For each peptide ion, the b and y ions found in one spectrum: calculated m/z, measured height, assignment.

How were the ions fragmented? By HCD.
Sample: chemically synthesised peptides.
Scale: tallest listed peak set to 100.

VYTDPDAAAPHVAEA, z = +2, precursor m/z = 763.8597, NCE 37
219.098(3) y2
263.139(85) b2
364.187(7) b3
479.214(5) b4
524.757(11) y11^2
526.262(23) y5
623.315(100) y6
694.352(19) y7
765.389(10) y8
836.426(14) y9
951.453(10) y10
1048.506(30) y11
1163.533(4) y12
1264.580(4) y13

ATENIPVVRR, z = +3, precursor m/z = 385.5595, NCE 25
173.092(10) b2
175.119(3) y1
215.648(1) y3^2
265.182(1) y4^2
302.135(1) b3
313.708(20) y5^2
331.220(1) y2
370.250(7) y6^2
416.178(1) b4
427.272(39) y7^2
430.288(1) y3
491.793(100) y8^2
542.317(33) y9^2
626.410(6) y5
739.494(1) y6

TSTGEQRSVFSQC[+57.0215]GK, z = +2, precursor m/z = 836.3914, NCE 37
147.113(32) y1
189.087(10) b2
204.134(57) y2
364.165(100) y3
492.223(5) y4
579.255(34) y5
726.324(19) y6
742.352(9) y13^2
760.358(11) b7
847.390(20) b8
912.424(9) y8
946.459(42) b9
1093.527(36) b10
1180.559(26) b11
1308.618(25) b12
1382.648(7) y12

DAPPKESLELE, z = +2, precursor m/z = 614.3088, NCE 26
148.060(20) y1
187.071(6) b2
261.145(27) y2
284.124(3) b3
381.177(1) b4
390.187(1) y3
419.719(1) b8^2
472.750(1) y8^2
484.240(4) b9^2
503.271(1) y4
521.277(100) y9^2
540.782(1) b10^2
556.795(1) y10^2
638.314(1) b6
725.346(1) b7
838.430(3) b8
847.441(1) y7
944.494(8) y8
967.473(24) b9
1041.546(8) y9
1080.557(4) b10

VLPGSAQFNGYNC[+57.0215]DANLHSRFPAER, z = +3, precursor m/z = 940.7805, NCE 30
175.119(22) y1
213.160(21) b2
431.730(5) y7^2
472.251(6) y4
500.260(5) y8^2
556.802(3) y9^2
613.823(4) y10^2
619.320(4) y5
649.342(45) y11^2
706.855(5) y12^2
786.870(8) y13^2
843.892(33) y14^2
925.424(20) y15^2
953.934(64) y16^2
1010.956(72) y17^2
1084.490(100) y18^2
1148.519(40) y19^2
1184.038(23) y20^2
1227.554(18) y21^2
1256.065(25) y22^2
1297.676(11) y11
1304.591(83) y23^2

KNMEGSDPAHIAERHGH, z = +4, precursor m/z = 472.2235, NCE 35
156.077(29) y1
213.098(13) y2
243.145(7) b2
252.118(1) b4^2
253.633(4) y4^2
280.628(1) b5^2
318.154(1) y5^2
319.499(28) y8^3
324.145(1) b6^2
343.178(6) y9^3
350.157(6) y3
353.673(11) y6^2
374.186(12) b3
375.528(100) y10^3
381.658(1) b7^2
410.215(42) y7^2
413.871(5) y11^3
430.184(1) b8^2
442.881(1) y12^3
461.889(2) y13^3
478.744(80) y8^2
503.228(9) b4
506.258(9) y4
514.263(41) y9^2
534.232(3) b10^2
560.250(9) b5
562.789(84) y10^2
620.302(9) y11^2
635.301(9) y5
647.282(6) b6
663.819(5) y12^2
692.329(29) y13^2
706.338(49) y6
756.851(15) y14^2
762.309(45) b7
819.422(31) y7
822.371(1) y15^2
930.399(4) b9
956.481(5) y8
1027.518(2) y9
1124.571(1) y10

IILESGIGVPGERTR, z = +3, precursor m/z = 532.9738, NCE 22
175.119(1) y1
227.175(22) b2
340.259(3) b3
358.196(1) y6^2
432.268(1) y3
436.241(4) y8^2
469.302(2) b4
492.783(2) y9^2
521.294(11) y10^2
556.334(1) b5
564.810(21) y11^2
629.331(29) y12^2
685.873(100) y13^2
715.385(1) y6
742.415(7) y14^2

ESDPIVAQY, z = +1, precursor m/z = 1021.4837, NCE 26
310.140(11) y2
332.109(5) b3
381.177(6) y3
429.162(10) b4
480.245(15) y4
542.246(41) b5
641.314(100) b6
690.382(31) y6
712.351(73) b7
805.409(4) y7
840.410(41) b8

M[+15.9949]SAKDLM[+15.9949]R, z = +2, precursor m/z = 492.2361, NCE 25
175.119(55) y1
235.075(66) b2
306.112(41) b3
322.154(17) y2
375.202(36) y6^2
418.718(32) y7^2
435.238(84) y3
549.234(87) b5
550.265(72) y4
678.360(100) y5
749.397(52) y6
809.353(13) b7
836.429(23) y7

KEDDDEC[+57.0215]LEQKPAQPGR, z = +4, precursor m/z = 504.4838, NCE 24
165.100(6) y3^2
175.119(3) y1
232.140(2) y2
258.145(1) b2
294.503(1) y8^3
302.116(1) b5^2
313.174(3) y6^2
329.193(60) y3
337.517(3) y9^3
366.638(12) b6^2
373.172(3) b3
375.212(11) y10^3
377.222(10) y7^2
428.556(17) y11^3
441.251(22) y8^2
446.653(14) b7^2
457.252(3) y4
464.198(1) b11^3
471.570(1) y12^3
488.199(3) b4
503.195(5) b8^2
505.773(88) y9^2
520.228(1) b13^3
528.289(2) y5
548.255(1) y14^3
562.315(100) y10^2
567.716(4) b9^2
586.597(1) y15^3
603.226(26) b5
614.272(2) b16^3
625.342(32) y6
631.746(1) b10^2
642.330(33) y11^2
695.793(3) b11^2
706.851(1) y12^2
732.268(34) b6
753.437(3) y7
779.838(12) b13^2
843.867(2) b14^2
881.495(1) y8
892.299(34) b7
1005.383(7) b8
1134.426(2) b9
1262.484(1) b10

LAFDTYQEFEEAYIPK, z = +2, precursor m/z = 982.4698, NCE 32
147.113(13) y1
185.128(28) b2
244.166(100) y2
332.197(4) b3
357.250(16) y3
447.224(5) b4
520.313(7) y4
548.271(5) b5
591.350(9) y5
711.335(4) b6
720.393(5) y6
839.393(2) b7
849.435(5) y7
968.436(3) b8
996.504(9) y8
1125.546(9) y9
1253.605(12) y10
1416.668(6) y11
1517.716(3) y12